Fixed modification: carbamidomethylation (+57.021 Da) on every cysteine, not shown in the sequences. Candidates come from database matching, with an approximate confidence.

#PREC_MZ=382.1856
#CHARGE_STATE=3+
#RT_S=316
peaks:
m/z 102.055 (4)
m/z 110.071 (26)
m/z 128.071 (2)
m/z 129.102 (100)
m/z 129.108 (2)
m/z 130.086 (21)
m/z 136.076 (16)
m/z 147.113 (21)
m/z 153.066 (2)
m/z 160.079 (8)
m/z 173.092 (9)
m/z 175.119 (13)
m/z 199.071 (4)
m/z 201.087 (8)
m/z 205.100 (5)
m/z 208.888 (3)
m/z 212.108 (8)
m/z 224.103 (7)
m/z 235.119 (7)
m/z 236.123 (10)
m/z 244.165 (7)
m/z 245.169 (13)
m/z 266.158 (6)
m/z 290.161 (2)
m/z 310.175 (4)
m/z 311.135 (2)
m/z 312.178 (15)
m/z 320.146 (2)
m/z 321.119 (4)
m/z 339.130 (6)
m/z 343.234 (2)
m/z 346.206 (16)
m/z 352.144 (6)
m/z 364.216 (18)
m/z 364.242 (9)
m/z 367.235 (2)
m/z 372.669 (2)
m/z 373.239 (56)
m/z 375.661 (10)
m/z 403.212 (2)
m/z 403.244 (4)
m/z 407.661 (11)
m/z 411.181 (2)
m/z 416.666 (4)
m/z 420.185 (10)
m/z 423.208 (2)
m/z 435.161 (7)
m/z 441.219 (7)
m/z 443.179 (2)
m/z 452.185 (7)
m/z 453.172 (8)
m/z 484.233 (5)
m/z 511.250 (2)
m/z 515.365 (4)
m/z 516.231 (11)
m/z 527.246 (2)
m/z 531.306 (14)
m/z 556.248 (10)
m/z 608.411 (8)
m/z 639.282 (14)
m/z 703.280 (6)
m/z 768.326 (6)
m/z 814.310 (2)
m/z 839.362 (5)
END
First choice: LKAEM(+15.99)DEHR
Match probability: 0.99
Chemical formula: C46H77N15O17S
Monoisotopic mass: 1143.5343 Da
Precursor error: +0.6 ppm
Matched intensity: 29%
Bond coverage: 8 of 8
Order not shown by the fragments: none
Fragment assignments: 175.119 -> y1+, 312.178 -> y2+, 441.219 -> y3+, 556.248 -> y4+, 703.280 -> y5+, 352.144 -> y5++, 416.666 -> y6++, 452.185 -> y7++, 516.231 -> y8++, 423.208 -> y3-H2O+, 212.108 -> y3-H2O++, 639.282 -> y5-CH4SO+, 320.146 -> y5-CH4SO++, 768.326 -> y6-CH4SO+, 814.310 -> y6-H2O+, 407.661 -> y6-H2O++, 839.362 -> y7-CH4SO+, 420.185 -> y7-CH4SO++, 443.179 -> y7-H2O++, 484.233 -> y8-CH4SO++, 102.055 -> E immonium, 110.071 -> H immonium

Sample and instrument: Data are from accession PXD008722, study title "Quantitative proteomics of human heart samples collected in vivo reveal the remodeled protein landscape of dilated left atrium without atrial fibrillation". The biological material was derived from Homo sapiens. Sample conditions: material: right atrium biopsy; clinical group: mitral valve regurgitation; fraction: 9. The peptides result from digestion with trypsin. The spectra come from Q Exactive, and fragmentation was by HCD.